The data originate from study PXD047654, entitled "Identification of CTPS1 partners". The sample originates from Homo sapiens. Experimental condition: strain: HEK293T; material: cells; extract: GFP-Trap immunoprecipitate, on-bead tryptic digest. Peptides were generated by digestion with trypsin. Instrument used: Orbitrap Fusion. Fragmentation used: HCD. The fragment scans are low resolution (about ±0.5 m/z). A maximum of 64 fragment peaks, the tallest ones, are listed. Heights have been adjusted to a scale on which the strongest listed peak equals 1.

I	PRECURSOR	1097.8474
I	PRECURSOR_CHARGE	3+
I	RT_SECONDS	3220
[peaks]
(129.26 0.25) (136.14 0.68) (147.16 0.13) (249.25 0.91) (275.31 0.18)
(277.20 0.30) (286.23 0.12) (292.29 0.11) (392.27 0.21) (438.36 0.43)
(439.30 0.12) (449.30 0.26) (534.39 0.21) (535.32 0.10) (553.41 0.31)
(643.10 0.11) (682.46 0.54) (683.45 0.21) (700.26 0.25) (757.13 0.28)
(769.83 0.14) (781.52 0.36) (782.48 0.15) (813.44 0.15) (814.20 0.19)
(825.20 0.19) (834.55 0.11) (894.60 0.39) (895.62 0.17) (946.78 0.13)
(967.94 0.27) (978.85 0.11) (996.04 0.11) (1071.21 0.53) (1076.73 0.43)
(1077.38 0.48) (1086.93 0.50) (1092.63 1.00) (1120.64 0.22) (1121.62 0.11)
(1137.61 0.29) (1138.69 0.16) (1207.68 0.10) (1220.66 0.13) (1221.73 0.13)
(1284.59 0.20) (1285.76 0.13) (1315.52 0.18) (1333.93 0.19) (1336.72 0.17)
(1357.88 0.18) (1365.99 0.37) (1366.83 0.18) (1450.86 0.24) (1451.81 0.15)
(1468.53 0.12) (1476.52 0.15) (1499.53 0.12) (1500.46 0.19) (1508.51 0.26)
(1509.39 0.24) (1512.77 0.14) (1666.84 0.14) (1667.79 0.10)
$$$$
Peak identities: {"136.14": "imm(Y)", "147.16": "y1", "249.25": "a2", "275.31": "y2", "277.20": "b2", "392.27": "b3", "438.36": "y3", "439.30": "y3+i", "449.30": "b4", "534.39": "a5", "553.41": "y4", "643.10": "y10(2+)", "682.46": "y5", "683.45": "y5+i", "757.13": "y12(2+)", "769.83": "b14(2+)", "781.52": "y6", "782.48": "y6+i", "813.44": "y13(2+)", "825.20": "b15-H2O(2+)", "894.60": "y7", "895.62": "y7+i", "967.94": "y25(3+)", "978.85": "y16(2+)", "1086.93": "y18(2+)", "1120.64": "b10", "1121.62": "b10+i", "1207.68": "b11", "1284.59": "y10", "1285.76": "y10+i", "1315.52": "y22(2+)", "1336.72": "b12", "1365.99": "y23(2+)", "1450.86": "b13 or y25(2+)", "1500.46": "b26-H2O(2+)", "1508.51": "y26(2+)", "1512.77": "y12", "1666.84": "b15", "1667.79": "b15+i"}
Possible identities:
1. YLDGLTAERTSQ[Deamidated]NSELNNM[Oxidation]QDLVEDYKK - 0.65
2. YLDGLTAERTSQN[Deamidated]SELNNM[Oxidation]QDLVEDYKK - 0.25
The fragments leave the site open.
Source protein: Keratin, type II cytoskeletal 2 epidermal (KRT2, P35908) | Protein positions: 239-266 | Observed mass: 3290.520 Da